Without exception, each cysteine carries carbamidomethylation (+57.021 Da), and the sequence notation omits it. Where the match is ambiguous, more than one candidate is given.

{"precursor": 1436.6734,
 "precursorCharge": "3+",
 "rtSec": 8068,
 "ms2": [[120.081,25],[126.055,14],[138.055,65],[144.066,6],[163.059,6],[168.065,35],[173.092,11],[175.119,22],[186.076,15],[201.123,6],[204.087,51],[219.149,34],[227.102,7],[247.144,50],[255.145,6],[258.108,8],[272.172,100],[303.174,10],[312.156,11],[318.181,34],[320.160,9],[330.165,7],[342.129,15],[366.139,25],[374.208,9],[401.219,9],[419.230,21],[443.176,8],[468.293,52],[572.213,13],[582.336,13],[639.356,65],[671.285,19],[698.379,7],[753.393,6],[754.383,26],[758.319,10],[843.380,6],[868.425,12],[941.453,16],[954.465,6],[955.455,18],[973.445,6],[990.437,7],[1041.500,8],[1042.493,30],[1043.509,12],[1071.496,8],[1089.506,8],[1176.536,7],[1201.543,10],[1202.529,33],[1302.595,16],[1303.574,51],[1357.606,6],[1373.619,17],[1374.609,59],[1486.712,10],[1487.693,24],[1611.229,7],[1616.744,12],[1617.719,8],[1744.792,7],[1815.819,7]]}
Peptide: VFATPEDTEVSPNKGTLSVMDQFAQEIATCSSNNGNPVPR (very likely)
Mods: only the fixed ones
Chemical formula: C182H287N51O66S2
Calculated monoisotopic mass: 4307.0111 Da
Bonds covered: 18 of 39
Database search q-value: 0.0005
Protein's organism: Mus musculus
Observed mass: 4306.998 Da
Peak annotations:
mz,ion
120.081,Imm-F
173.092,int. AT
175.119,y1
201.123,int. LS
219.149,a2
227.102,int. PE
247.144,b2
255.145,y2-NH3
258.108,int. QE
272.172,y2
312.156,int. TEV-H2O
318.181,b3
320.160,int. FAT
330.165,int. TEV
342.129,int. PED
401.219,b4-H2O
419.230,b4
443.176,int. TPED
468.293,y4
582.336,y5
639.356,y6
671.285,int. PEDTEV
753.393,y7
843.380,b8-H2O
954.465,y9
990.437,b9
1041.500,y10
1043.509,b20-H2O(2+)
1071.496,b10-H2O
1089.506,b10
1176.536,b11
1201.543,y11
1302.595,y12
1373.619,y13
1486.712,y14

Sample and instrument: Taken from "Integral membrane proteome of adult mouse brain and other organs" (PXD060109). The sample was obtained from Mus musculus. Sample conditions: genotype: wild type; material: lung; extract: integral membrane fraction (carbonate-extracted); time: adult. Proteins were subjected to digestion with trypsin.